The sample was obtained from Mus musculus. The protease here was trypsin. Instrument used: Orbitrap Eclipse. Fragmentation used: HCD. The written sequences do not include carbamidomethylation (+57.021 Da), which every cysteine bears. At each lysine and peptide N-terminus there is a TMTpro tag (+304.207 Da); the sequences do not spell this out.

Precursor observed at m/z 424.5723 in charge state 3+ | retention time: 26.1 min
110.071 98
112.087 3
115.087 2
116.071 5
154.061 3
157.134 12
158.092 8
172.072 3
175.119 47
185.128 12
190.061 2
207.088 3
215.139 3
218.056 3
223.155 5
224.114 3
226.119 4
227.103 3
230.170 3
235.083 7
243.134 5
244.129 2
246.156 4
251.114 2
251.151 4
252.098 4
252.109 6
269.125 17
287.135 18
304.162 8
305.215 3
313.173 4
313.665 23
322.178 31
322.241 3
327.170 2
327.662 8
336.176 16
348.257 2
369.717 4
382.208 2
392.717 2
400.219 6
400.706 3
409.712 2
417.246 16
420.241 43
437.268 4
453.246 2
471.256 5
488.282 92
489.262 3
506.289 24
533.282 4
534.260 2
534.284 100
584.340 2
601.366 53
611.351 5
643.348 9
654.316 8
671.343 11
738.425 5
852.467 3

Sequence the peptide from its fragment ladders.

At charge 3+, a precursor m/z of 424.5723 gives a neutral mass of 1270.695 Da.

y series, reading in from the C-terminus, initial value water plus a proton (19.018):
y1 175.119: +156.101 = R
y2 304.162: +129.043 = E
y3 417.246: +113.084 = L/I
y4 488.282: +71.036 = A
y5 601.366: +113.084 = L/I
y6 738.425: +137.059 = H
y7 852.467: +114.042 = N
MH+ exceeds the last y ion by 419.24, corresponding to D with the terminal +304.21

b series, read from the N-terminus, starting from a proton (1.007):
b1 420.241: +419.234 = D with the terminal +304.21
b2 534.284: +114.043 = N
b3 671.343: +137.059 = H

For the matched peptide, DNHLAIER, the calculated mass is 1270.695 Da. The mass differences alone cannot distinguish L from I.

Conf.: 99%
Fragment matches: 110.071 -> imm. H | 112.087 -> imm. R-17 | 157.134 -> int. LA-28 | 158.092 -> y1-17 | 175.119 -> y1 | 185.128 -> int. LA | 215.139 -> int. IE-28 | 223.155 -> int. HL-28 | 224.114 -> int. NH-28 | 243.134 -> int. IE | 251.151 -> int. HL | 252.109 -> int. NH | 287.135 -> y2-17 | 304.162 -> y2 | 305.215 -> whole tag | 327.170 -> b3-18^2+ | 327.662 -> b3-17^2+ | 336.176 -> b3^2+ | 369.717 -> y6^2+ | 392.717 -> b4^2+ | 400.219 -> y3-17 | 417.246 -> y3 | 420.241 -> b1 | 471.256 -> y4-17 | 488.282 -> y4 | 506.289 -> a2 | 534.284 -> b2 | 584.340 -> y5-17 | 601.366 -> y5 | 643.348 -> a3 | 654.316 -> b3-17 | 671.343 -> b3 | 738.425 -> y6 | 852.467 -> y7